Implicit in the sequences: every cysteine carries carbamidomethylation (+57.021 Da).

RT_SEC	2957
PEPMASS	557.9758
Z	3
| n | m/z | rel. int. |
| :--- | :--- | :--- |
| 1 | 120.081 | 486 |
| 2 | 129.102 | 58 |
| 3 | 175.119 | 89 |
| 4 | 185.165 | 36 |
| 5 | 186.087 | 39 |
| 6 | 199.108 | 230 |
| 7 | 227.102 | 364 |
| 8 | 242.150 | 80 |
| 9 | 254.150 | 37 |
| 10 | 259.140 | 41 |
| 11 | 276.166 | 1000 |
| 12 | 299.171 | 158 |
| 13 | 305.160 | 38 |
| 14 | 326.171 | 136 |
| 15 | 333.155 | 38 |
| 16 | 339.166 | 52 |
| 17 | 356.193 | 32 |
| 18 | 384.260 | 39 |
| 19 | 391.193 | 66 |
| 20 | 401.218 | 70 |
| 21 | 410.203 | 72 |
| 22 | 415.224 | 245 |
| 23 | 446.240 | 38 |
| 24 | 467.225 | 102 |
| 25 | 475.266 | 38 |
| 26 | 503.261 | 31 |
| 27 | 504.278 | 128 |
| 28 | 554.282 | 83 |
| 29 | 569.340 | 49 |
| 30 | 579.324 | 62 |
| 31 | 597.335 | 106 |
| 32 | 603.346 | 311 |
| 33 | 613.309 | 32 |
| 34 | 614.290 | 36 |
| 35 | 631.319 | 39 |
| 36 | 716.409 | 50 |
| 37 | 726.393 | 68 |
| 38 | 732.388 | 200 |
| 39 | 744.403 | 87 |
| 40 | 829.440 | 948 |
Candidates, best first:
#1 IQGIGAGFVPEVLDTR (secure, 99%)
Mods: none
Organism: Roseburia intestinalis
Measured neutral mass: 1670.906 Da
What each peak is: y2+ = 276.166 | y7+ = 829.440 | imm F = 120.081 | int. PE = 227.102 | y5+ = 603.346 | y7++ = 415.224 | int. PE-CO = 199.108 | y6+ = 732.388 | b3+ = 299.171 | int. VPE = 326.171 | y4+ = 504.278 | b7+ = 597.335 | y1+ = 175.119 | b8+ = 744.403 | int. PEVLD = 554.282 | b2+ = 242.150 | int. GFVP = 401.218 | b8-H2O+ = 726.393 | y3+ = 391.193 | b7-H2O+ = 579.324 | a8+ = 716.409 | a7+ = 569.340 | y2-NH3+ = 259.140 | int. QG = 186.087 | int. GAGF = 333.155 | int. QGIG = 356.193

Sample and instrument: Sample source (organism): Roseburia intestinalis L1-82. The study asks how the gut Firmicute Roseburia intestinalis degrades dietary β-mannans. Cultures grown on YCFA with glucose or acetylated galactoglucomannan (AcGGM) as sole carbon source were compared by label-free proteomics of gel-fractionated proteins. Mid-exponential cultures; bead-beating lysis, TCA precipitation, SDS-PAGE cut into five slices, in-gel tryptic digestion, C18 ZipTip desalting; nanoLC-MS/MS on Q Exactive; MaxQuant label-free quantification. Conditions of this sample: strain: L1-82; genome: PRJNA30005; medium: YCFA with 0.5% glucose; time: mid-exponential phase. The proteins underwent trypsin digestion. Fragmentation was carried out by HCD, with Q Exactive as the instrument.